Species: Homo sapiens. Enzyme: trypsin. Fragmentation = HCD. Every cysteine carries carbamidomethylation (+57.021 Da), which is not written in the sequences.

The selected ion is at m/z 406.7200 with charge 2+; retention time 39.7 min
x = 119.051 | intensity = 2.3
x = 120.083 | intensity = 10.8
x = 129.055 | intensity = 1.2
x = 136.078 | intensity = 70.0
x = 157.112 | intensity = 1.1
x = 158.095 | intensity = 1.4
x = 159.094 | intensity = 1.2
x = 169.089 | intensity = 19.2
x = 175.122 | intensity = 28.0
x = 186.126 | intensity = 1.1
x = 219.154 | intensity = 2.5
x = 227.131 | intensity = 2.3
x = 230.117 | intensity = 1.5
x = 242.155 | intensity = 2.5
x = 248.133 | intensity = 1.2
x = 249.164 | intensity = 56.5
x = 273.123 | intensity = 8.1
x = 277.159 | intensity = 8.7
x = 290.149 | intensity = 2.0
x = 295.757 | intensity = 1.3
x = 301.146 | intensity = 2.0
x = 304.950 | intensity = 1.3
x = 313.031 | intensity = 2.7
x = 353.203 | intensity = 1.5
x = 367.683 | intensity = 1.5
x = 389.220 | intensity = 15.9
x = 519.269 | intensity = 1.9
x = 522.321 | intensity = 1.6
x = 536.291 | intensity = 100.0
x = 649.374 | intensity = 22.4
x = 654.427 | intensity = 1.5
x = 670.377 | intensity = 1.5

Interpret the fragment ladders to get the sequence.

Precursor m/z = 406.7200, charge = 2+, neutral mass = 811.425 Da.

Stepping through the y ions from the C-terminus, beginning from water plus a proton (19.018):
y1 175.122: +156.104 = R
y2 290.149: +115.027 = D
y3 389.220: +99.071 = V
y4 536.291: +147.071 = F
y5 649.374: +113.083 = L/I
From the final y ion to the whole peptide (MH+): 163.06 = Y

The sequence assigned to this spectrum is YLFVDR, and its computed mass is 811.423 Da. These steps cannot tell L from I.

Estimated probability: 99%
Peak assignments:
* 120.083 = imm(F)
* 136.078 = imm(Y)
* 157.112 = y1-H2O
* 158.095 = y1-NH3
* 175.122 = y1
* 249.164 = a2
* 273.123 = y2-NH3
* 277.159 = b2
* 290.149 = y2
* 389.220 = y3
* 519.269 = y4-NH3
* 536.291 = y4
* 649.374 = y5